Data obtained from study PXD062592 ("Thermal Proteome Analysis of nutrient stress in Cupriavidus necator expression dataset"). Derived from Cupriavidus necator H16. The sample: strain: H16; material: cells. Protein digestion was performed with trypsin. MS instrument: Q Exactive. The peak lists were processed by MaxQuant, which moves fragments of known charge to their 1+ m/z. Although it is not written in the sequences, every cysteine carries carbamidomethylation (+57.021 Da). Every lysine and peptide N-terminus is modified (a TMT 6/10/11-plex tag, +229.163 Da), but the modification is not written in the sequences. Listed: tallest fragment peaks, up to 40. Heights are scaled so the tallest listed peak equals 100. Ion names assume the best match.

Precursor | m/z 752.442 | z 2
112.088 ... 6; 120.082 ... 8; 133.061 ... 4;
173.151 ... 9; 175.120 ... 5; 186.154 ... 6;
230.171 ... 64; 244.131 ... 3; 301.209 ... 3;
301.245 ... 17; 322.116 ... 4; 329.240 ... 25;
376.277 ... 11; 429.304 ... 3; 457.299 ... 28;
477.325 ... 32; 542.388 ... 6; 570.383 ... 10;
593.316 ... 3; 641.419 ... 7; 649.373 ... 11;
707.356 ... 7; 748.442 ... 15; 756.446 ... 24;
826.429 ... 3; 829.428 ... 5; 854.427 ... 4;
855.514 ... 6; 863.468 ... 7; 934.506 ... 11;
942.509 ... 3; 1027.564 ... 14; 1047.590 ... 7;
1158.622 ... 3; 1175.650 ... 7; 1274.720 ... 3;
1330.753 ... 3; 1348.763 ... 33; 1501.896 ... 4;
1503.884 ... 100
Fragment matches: 376.277 y1, 477.325 y2, 649.373 y4, 748.442 y5, 863.468 y6, 934.506 y7, 1047.590 y8, 1175.650 y9, 329.240 b1, 457.299 b2, 570.383 b3, 641.419 b4, 756.446 b5, 855.514 b6, 1027.564 b8, 1158.622 y9-17, 301.245 a1, 429.304 a2, 542.388 a3, 1503.884 parent, 230.171 cleaved tag
Best candidate: VQIADVGDTK
Confidence: very high
Mods: only the fixed ones | Formula: C60[13C]8H116N14[15N]2O21 | Matched intensity: 78% | Bonds covered: 8 of 9 | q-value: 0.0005 | Protein: DNA-directed RNA polymerase subunit beta' (rpoC, Q0K607) | Order not shown by the fragments: G7-D8